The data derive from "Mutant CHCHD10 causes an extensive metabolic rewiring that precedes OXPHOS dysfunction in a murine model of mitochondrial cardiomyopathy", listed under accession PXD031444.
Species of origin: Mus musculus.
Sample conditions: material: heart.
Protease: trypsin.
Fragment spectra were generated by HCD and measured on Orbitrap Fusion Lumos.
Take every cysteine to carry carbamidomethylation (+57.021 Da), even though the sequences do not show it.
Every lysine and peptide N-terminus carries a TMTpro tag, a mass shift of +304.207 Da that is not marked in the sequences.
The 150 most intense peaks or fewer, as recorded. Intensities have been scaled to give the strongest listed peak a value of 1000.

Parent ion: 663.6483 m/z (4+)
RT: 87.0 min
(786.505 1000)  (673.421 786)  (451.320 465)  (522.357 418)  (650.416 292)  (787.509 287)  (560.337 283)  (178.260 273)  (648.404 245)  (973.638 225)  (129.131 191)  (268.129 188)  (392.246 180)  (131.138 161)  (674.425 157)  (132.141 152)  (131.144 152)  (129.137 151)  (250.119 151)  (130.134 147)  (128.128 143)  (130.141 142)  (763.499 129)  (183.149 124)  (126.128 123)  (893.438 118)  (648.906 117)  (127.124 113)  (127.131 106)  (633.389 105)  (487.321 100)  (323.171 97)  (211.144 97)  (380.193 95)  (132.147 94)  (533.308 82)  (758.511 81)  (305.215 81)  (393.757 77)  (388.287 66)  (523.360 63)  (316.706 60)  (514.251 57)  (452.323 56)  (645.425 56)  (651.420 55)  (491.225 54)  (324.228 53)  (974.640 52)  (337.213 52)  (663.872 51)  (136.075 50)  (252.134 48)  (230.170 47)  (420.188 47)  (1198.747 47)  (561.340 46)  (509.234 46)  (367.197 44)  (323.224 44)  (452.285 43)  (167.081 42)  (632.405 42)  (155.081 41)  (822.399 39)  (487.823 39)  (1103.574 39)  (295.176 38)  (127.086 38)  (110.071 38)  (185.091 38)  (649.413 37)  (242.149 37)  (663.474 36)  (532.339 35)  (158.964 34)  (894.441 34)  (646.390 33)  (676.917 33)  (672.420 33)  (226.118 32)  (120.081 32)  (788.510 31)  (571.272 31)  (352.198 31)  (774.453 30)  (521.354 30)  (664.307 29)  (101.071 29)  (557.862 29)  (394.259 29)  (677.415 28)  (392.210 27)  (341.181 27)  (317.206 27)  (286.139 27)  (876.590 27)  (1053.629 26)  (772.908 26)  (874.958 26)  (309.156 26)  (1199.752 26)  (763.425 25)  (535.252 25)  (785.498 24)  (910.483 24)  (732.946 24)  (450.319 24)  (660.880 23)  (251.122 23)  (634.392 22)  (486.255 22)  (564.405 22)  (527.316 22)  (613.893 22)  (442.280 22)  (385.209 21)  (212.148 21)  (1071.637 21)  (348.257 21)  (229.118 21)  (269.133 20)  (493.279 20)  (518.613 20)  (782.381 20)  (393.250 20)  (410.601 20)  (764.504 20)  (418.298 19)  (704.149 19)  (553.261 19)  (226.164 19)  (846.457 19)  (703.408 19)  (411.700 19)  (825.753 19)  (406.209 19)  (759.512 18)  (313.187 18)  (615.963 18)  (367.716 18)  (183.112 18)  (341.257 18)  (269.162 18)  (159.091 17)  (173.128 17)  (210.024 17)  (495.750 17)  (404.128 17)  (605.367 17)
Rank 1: SPALLPSTVEGPPGAPLLQAK
Confidence: 99%
Modifications: only the fixed ones
Chemical formula: C109[13C]14H205N25[15N]4O34
Monoisotopic mass: 2650.5555 Da
Precursor mass error: +3.2 ppm
Explained intensity: 76%
Bond coverage: 14 of 20
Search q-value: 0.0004
From protein: 182 kDa tankyrase-1-binding protein (Tnks1bp1, P58871)
Residues: 568-588
Residues the ladder does not order: P2-A3, P6-T8, V9-E10, P13-A15
Fragment annotation: imm. Q at 101.071; tag reporter at 126.128; GP-CO internal at 127.086; tag reporter at 127.124; tag reporter at 127.131; tag reporter at 128.128; tag reporter at 129.131; tag reporter at 129.137; tag reporter at 130.134; tag reporter at 130.141; tag reporter at 131.138; tag reporter at 131.144; tag reporter at 132.141; tag reporter at 132.147; GP internal at 155.081; PS-H2O internal at 167.081; LP-CO internal at 183.149; PS internal at 185.091; LP internal at 211.144; LP internal M+1 at 212.148; PGA internal at 226.118; y1^2 at 226.164; VE internal at 229.118; LQ internal at 242.149; GPP internal at 252.134; PST-H2O internal at 268.129; PST-H2O internal M+1 at 269.133; PST internal at 286.139; tag ion at 305.215; GPPG internal at 309.156; LQA internal at 313.187; PPGA internal at 323.171; LLP internal at 324.228; PSTV internal at 385.209; b1 at 392.246; b1 M+1 at 393.250; y1 at 451.320; PLLQ internal at 452.285; y1 M+1 at 452.323; y6^2 at 487.321; y6^2 M+1 at 487.823; PSTVE internal at 514.251; y2 at 522.357; y2 M+1 at 523.360; a3 at 532.339; PPGAPL internal at 533.308; b3 at 560.337; b3 M+1 at 561.340; PSTVEG internal at 571.272; y3-H2O at 632.405; y3-NH3 at 633.389; y3-NH3 M+1 at 634.392; a4 at 645.425; y10^2 at 648.404; y10^2 M+1 at 648.906; y10^2 M+2 at 649.413; y3 at 650.416; y3 M+1 at 651.420; b4 at 673.421; b4 M+1 at 674.425; y11^2 at 676.917; y11^2 M+1 at 677.415; a5 at 758.511; a5 M+1 at 759.512; y4 at 763.499; y4 M+1 at 764.504; b5 at 786.505; b5 M+1 at 787.509; b5 M+2 at 788.510; y5 at 876.590; y6 at 973.638; y6 M+1 at 974.640; b8-H2O at 1053.629; b8 at 1071.637; y9 at 1198.747; y9 M+1 at 1199.752